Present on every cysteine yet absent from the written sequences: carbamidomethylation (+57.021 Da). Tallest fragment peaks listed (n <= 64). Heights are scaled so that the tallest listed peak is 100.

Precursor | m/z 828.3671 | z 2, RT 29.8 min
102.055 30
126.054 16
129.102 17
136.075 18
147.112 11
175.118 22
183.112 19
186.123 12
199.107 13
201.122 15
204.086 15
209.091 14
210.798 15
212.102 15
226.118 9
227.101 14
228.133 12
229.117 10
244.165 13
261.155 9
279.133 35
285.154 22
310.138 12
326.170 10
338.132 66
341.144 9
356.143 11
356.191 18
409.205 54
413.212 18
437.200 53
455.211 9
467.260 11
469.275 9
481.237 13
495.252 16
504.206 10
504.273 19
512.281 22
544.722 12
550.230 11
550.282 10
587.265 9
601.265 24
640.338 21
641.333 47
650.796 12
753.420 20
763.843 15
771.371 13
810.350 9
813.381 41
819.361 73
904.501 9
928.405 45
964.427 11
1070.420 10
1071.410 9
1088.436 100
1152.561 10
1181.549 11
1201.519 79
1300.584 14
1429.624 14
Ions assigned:
y1	175.12
y4	504.27
y5	641.33
y7	813.38
y8	928.41
y9	1088.44
y9++	544.72
y10	1201.52
y10++	601.27
y11	1300.58
y11++	650.80
y12	1429.62
y13++	763.84
b2	227.10
b3	356.14
b4	455.21
y9-H2O	1070.42
y9-NH3	1071.41
b2-H2O	209.09
b3-H2O	338.13
b4-H2O	437.20
b5-H2O	550.28
a1	102.06
a2	199.11
precursor-H2O++	819.36
internal SL-H2O	183.11
internal SL	201.12
internal EV	229.12
internal PEV	326.17
Best candidate: EPEVLCDGDHSLER
Assignment confidence: 0.99
Modifications: only the fixed ones
Mass error: -3.7 ppm
Backbone bonds with an ion: 10 of 13
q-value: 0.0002
Neutral mass: 1654.720 Da
Order not fixed by the main ion series: G8-D9, S11-E13

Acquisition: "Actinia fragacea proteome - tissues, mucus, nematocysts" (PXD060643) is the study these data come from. The sample material stems from Actinia fragacea. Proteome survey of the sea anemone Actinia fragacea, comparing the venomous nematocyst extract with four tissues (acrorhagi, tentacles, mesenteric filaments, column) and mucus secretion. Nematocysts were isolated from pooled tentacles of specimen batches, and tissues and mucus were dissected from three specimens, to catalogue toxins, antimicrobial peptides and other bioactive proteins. Recorded for this sample: extract: SDT buffer protein extract, trypsin digest. Enzyme: trypsin. Instrument: Q Exactive HF.